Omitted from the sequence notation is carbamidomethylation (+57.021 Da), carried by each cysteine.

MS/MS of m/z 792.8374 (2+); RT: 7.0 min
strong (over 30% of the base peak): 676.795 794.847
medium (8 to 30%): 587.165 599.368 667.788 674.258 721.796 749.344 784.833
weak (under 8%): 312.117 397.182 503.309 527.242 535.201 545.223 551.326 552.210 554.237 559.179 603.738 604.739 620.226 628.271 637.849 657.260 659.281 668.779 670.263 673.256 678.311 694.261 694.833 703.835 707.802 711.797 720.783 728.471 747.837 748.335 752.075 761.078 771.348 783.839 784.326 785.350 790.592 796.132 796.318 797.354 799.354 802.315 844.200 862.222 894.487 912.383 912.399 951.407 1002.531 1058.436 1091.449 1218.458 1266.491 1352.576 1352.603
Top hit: TMPNTQDKDYEDK
How sure: toss-up, 50%
Other candidates: none
Observed mass: 1583.660 Da
Fragment matches: {"y4": 554.237, "y10(2+)": 628.271, "y11-H2O(2+)": 667.788, "y11(2+)": 676.795, "precursor-H2O(2+)": 783.839, "precursor-NH3(2+)": 784.326, "y6": 797.354, "y7": 912.399, "y11": 1352.603}

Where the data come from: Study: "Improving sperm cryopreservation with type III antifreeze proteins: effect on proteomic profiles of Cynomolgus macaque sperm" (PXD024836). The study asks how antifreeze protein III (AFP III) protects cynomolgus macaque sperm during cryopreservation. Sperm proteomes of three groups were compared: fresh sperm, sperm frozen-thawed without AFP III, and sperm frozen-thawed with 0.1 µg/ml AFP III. Conditions of this sample: organism: Macaca fascicularis; material: sperm. Digestion of the proteins employed trypsin. What were the spectra measured on? timsTOF Pro.